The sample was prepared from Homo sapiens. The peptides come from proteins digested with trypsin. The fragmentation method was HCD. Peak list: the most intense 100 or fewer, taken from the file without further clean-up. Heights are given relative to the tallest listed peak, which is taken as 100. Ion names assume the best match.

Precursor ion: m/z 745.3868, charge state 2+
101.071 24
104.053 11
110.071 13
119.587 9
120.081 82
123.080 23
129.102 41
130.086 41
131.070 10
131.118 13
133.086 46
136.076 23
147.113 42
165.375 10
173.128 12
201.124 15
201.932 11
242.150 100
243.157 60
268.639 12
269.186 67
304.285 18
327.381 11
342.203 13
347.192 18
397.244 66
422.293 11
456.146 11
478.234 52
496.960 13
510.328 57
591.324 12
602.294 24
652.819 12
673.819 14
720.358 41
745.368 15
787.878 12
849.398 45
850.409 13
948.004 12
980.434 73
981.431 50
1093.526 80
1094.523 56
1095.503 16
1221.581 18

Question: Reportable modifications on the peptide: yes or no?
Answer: Yes, it is modified: acetylation on the N-terminus.

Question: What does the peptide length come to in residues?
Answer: Residue count: 12.

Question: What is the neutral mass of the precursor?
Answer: Computed: 1488.759 Da. Method: (m/z − 1.00728) × 2.

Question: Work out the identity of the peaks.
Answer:
- y1, 147.113
- y3, 347.192
- y4, 478.234
- y6, 720.358
- y7, 849.398
- y8, 980.434
- y9, 1093.526
- y10, 1221.581
- b2, 269.186
- b3, 397.244
- b4, 510.328
- y1-18, 129.102
- y1-17, 130.086
- y10-18^2+, 602.294
- internal IQ, 242.150
- imm Q, 101.071
- imm M, 104.053
- y7 iso1, 850.409
- y8 iso1, 981.431
- y9 iso1, 1094.523

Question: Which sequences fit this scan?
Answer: [Acetyl]-LIQLMEEIMAEK
Est. probability: 0.99

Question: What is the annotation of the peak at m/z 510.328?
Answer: m/z 510.328 represents b4, namely the first 4 residues (LIQL), charge 1+.